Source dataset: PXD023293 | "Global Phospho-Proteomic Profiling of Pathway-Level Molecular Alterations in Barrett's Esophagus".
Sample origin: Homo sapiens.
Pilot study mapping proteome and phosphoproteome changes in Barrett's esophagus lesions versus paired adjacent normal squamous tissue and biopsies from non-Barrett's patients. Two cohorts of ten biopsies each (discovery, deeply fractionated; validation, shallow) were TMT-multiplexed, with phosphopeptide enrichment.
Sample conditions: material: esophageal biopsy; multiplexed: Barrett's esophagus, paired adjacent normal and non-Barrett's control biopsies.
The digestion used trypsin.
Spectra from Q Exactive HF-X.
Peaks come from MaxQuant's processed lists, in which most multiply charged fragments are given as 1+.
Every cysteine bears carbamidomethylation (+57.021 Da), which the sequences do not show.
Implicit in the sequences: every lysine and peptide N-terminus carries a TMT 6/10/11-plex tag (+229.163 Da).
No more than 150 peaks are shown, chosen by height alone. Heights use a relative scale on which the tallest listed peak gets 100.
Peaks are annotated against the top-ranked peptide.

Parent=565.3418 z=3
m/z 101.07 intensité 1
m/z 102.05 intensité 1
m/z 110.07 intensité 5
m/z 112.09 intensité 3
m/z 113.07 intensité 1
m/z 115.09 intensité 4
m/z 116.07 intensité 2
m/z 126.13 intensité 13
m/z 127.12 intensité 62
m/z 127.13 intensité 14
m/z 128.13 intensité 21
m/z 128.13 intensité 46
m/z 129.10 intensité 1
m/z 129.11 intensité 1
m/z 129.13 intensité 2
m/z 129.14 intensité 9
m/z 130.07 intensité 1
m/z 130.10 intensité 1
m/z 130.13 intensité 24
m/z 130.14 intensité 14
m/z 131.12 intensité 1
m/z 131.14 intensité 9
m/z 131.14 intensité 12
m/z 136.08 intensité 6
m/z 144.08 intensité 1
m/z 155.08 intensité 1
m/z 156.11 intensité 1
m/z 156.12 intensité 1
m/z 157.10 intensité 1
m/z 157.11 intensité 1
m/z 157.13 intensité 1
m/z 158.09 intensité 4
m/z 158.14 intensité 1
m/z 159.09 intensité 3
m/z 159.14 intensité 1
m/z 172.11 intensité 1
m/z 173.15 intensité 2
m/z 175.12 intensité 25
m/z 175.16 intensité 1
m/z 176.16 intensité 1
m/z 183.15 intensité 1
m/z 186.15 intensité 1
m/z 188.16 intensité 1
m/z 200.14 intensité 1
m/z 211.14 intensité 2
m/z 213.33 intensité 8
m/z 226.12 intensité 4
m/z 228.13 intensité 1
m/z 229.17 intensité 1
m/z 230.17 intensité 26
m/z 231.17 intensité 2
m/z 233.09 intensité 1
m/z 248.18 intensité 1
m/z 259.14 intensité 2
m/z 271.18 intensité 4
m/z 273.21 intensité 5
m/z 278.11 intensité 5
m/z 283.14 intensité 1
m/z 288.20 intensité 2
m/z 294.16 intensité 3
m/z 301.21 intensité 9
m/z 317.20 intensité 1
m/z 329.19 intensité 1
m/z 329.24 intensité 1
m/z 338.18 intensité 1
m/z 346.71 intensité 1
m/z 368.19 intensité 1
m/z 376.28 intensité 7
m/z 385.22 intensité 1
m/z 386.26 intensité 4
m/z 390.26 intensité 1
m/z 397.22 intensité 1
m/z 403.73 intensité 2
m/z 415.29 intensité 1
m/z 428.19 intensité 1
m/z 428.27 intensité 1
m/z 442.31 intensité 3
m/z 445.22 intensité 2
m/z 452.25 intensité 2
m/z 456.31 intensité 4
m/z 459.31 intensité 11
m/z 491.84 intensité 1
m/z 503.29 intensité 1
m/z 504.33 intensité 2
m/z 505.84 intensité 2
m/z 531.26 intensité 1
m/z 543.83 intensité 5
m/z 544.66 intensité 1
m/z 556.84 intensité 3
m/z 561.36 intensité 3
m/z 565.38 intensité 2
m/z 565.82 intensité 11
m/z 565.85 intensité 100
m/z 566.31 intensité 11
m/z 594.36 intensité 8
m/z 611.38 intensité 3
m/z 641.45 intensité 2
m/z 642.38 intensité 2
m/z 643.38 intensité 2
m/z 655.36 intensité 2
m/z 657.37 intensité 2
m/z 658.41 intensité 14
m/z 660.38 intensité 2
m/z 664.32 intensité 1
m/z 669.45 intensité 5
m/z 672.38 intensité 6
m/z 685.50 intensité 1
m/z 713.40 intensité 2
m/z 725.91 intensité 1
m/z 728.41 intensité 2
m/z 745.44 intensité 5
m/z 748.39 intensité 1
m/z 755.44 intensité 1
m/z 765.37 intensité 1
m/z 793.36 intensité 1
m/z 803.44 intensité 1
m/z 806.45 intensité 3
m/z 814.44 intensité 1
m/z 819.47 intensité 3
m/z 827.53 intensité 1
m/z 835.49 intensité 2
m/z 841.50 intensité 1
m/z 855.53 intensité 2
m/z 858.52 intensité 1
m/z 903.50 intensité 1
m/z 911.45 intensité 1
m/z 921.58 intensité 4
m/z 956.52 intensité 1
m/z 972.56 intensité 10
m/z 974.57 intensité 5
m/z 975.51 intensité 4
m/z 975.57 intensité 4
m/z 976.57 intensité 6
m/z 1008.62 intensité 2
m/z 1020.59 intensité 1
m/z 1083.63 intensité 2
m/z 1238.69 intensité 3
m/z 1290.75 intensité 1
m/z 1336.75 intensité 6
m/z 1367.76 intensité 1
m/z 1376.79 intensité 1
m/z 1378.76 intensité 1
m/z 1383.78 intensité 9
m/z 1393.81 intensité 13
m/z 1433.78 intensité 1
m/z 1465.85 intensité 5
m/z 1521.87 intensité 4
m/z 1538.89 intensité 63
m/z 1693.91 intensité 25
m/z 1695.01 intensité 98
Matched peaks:
y(1) +K: 376.28
y(2) +Q: 504.33
y(3) +G: 561.36
y(4) +P: 658.41
y(5) +S: 745.44
y(6) +L: 858.52
y(8) +PQ: 1083.63
y(11) +PGR: 1393.81
b(1) +A: 301.21
b(4) +PGR: 611.38
y(5)-NH3: 728.41
y(6)-NH3: 841.50
y(11)-NH3: 1376.79
b(4)-NH3: 594.36
b(6)-NH3: 819.47
a(1): 273.21
imm(Q): 101.07
imm(R-NH3): 112.09
imm(R): 129.11
whole tag: 230.17
tag reporter: 126.13
tag reporter: 127.12
tag reporter: 127.13
tag reporter: 128.13
tag reporter: 128.13
tag reporter: 129.13
tag reporter: 129.14
tag reporter: 130.13
tag reporter: 130.14
tag reporter: 131.14
tag reporter: 131.14
whole tag iso1: 231.17
Hits: {"APGRPQLSPGQK": 0.99}
PTMs: only the fixed ones
Elemental formula: C69[13C]8H130N20[15N]2O20
Error: -0.3 ppm
Intensity explained: 37%
Backbone bonds with an ion: 8 of 11
Observed mass: 1693.004 Da
Order taken from the database: P2-R4, P5-Q6